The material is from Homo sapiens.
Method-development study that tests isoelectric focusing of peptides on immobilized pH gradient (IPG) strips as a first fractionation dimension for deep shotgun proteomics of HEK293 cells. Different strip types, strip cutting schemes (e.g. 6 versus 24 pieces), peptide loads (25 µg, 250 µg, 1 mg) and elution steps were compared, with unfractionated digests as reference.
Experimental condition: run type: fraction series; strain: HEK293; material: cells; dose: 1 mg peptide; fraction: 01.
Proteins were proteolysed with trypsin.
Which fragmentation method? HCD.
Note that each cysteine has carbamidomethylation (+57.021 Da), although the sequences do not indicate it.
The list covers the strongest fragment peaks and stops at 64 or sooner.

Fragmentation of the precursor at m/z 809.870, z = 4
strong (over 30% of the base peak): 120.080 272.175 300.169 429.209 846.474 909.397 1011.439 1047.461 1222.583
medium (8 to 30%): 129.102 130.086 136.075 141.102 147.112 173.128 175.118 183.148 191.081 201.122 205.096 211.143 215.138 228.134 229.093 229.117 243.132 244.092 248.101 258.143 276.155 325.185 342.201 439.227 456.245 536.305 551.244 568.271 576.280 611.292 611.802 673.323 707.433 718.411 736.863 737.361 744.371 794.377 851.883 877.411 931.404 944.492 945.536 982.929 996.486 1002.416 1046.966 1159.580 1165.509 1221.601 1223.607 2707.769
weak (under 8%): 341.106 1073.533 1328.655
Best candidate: LWEFPINNEAGFDDDGSEFHEHIFLEK picked at isotope +1
Chance of being right: 0.90
PTMs: none; Chemical formula: C149H203N35O47; Calculated mass: 3234.4571 Da; Intensity explained: 58%; Backbone bonds with an ion: 15 of 26; Protein match: Small ribosomal subunit protein mS31 (MRPS31, Q92665); Neutral mass: 3235.451 Da (M+1 peak)
What each peak is: 147.11: y1, 276.16: y2, 536.31: y4, 1328.66: y10, 736.86: y12^2, 794.38: y13^2, 851.88: y14^2, 909.40: y15^2, 982.93: y16^2, 1011.44: y17^2, 1046.97: y18^2, 300.17: b2, 429.21: b3, 576.28: b4, 673.32: b5, 129.10: y1-H2O, 130.09: y1-NH3, 258.14: y2-H2O, 996.49: b8-H2O, 272.18: a2, 183.15: internal PI-CO, 205.10: internal GF, 211.14: internal PI, 215.14: internal LE-CO, 228.13: internal IN, 229.09: internal NN, 243.13: internal LE, 244.09: internal NE, 325.19: internal PIN, 439.23: internal PINN, 568.27: internal PINNE, 120.08: immonium F, 737.36: y12^2 M+1, 1047.46: y18^2 M+1